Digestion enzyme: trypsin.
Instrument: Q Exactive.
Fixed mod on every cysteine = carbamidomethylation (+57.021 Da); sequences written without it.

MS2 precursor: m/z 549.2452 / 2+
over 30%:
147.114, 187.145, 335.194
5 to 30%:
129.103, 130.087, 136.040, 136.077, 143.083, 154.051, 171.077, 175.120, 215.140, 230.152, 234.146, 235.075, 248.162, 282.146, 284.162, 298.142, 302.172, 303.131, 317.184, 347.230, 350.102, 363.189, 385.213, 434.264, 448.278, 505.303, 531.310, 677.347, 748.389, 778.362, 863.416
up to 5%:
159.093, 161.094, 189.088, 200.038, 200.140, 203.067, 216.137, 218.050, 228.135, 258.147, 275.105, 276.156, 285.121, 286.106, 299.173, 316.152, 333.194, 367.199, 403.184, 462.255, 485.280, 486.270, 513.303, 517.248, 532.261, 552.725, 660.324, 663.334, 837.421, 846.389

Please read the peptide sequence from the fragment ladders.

Given a precursor m/z of 549.2452 and a charge of 2+, the neutral mass equals 1096.476 Da.

y ladder, read from the C-terminal end, beginning with water plus a proton (19.018):
y1 147.114: +128.096 = K
y2 276.156: +129.042 = E
y3 363.189: +87.033 = S
y4 462.255: +99.066 = V
y6 677.347: +215.092 = a gap consistent with N + T, or Q + S
y7 748.389: +71.042 = A
y8 863.416: +115.027 = D
Going from the last y ion to the whole peptide (MH+): 234.07 = a gap consistent with M(+15.99) + S

b fragments, read from the N-terminus, starting with one proton (1.007):
b2 235.075: +234.068 = a gap consistent with M(+15.99) + S
b3 350.102: +115.027 = D

So far the sequence reads {234.068}DA{215.092}VSEK, with masses in place of the unread parts.

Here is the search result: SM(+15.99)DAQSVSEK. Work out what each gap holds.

Gap 234.068 -> SM(+15.99) (234.067)
Gap 215.092 -> QS (215.091)
Its calculated mass is 1096.471 Da, and the precursor gives 1096.476.

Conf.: 0.99
Annotated peaks: 147.114 (y1) | 129.103 (y1-H2O) | 863.416 (y8) | 363.189 (y3) | 171.077 (b2-CH4SO) | 130.087 (y1-NH3) | 298.142 (int. VSE-H2O) | 748.389 (y7) | 350.102 (b3) | 235.075 (b2) | 677.347 (y6) | 517.248 (p-CH4SO(2+)) | 286.106 (b3-CH4SO) | 316.152 (int. VSE) | 403.184 (int. SVSE) | 660.324 (y6-NH3) | 532.261 (y5-NH3) | 462.255 (y4) | 258.147 (y2-H2O) | 846.389 (y8-NH3) | 276.156 (y2)